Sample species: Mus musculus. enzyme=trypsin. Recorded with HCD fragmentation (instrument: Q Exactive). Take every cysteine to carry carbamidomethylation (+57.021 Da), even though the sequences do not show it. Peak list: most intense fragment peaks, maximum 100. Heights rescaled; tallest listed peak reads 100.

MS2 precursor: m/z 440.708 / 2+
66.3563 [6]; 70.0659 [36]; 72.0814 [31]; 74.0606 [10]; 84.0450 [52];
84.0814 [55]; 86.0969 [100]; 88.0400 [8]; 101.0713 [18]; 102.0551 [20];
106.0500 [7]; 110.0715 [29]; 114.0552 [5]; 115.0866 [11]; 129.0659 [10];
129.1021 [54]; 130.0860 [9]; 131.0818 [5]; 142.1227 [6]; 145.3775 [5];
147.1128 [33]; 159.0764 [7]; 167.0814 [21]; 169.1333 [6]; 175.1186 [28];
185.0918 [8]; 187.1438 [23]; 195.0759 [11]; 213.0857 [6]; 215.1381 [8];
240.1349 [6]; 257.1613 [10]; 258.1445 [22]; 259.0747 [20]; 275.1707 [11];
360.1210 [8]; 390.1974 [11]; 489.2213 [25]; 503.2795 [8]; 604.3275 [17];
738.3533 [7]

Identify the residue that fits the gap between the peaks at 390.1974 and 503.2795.
The gap comes to 113.0821. The residue that fits is leucine or isoleucine (L/I), residue mass 113.0841.

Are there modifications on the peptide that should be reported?
Yes, modified as follows: oxidation on M2.

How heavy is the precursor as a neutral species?
879.401 Da, the result of (m/z minus 1.00728) times 2.

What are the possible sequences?
EM[Oxidation]TLDQK
ID confidence: very strong, 99%

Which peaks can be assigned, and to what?
- 74.0606: Imm-T
- 84.0450: Imm-E-H2O
- 84.0814: Imm-K-NH3
- 86.0969: Imm-L/I
- 88.0400: Imm-D
- 101.0713: Imm-Q
- 102.0551: a1
- 129.1021: y1-H2O
- 130.0860: y1-NH3
- 147.1128: y1
- 213.0857: b2-CH4SO
- 257.1613: y2-H2O
- 258.1445: y2-NH3
- 259.0747: b2-H2O
- 275.1707: y2
- 360.1210: b3-H2O
- 390.1974: y3
- 503.2795: y4
- 604.3275: y5